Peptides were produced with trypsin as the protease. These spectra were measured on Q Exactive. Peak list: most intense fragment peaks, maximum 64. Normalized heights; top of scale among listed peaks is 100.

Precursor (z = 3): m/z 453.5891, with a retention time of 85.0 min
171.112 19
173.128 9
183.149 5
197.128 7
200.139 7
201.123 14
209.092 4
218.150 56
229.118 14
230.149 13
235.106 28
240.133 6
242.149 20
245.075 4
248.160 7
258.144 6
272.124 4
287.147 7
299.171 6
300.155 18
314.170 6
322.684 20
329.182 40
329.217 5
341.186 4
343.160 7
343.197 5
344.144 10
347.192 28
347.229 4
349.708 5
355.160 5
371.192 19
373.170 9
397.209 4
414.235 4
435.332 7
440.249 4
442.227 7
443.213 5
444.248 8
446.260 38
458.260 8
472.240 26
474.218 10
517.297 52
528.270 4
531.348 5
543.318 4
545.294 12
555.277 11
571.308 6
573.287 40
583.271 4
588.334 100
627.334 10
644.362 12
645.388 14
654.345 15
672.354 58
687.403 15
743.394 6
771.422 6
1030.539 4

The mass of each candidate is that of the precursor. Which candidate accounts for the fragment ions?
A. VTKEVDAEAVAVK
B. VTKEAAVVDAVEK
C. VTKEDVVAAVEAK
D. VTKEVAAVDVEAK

C, i.e. VTKEDVVAAVEAK. Per candidate, the matched b and y ions number 8 for A, 5 for B, 15 for C and 8 for D.

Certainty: 0.99
Ions assigned: {"y2": 218.150, "y3": 347.192, "y4": 446.260, "y5": 517.297, "y6": 588.334, "y7": 687.403, "y10": 1030.539, "b2": 201.123, "b3": 329.217, "b4": 458.260, "b5": 573.287, "b5²⁺": 287.147, "b6": 672.354, "b7": 771.422, "b11²⁺": 571.308, "y2-H2O": 200.139, "y3-H2O": 329.182, "b4-H2O": 440.249, "b5-H2O": 555.277, "b6-H2O": 654.345, "a2": 173.128, "a5": 545.294, "a6": 644.362, "VA internal": 171.112, "VE internal": 229.118, "TK internal": 230.149, "KE-H2O internal": 240.133, "VAA internal": 242.149, "ED internal": 245.075, "KE internal": 258.144, "AVE internal": 300.155, "DVV internal": 314.170, "EDV internal": 344.144, "KED-H2O internal": 355.160, "AAVE internal": 371.192, "KED internal": 373.170, "EDVV internal": 443.213, "KEDV internal": 472.240, "TKED internal": 474.218}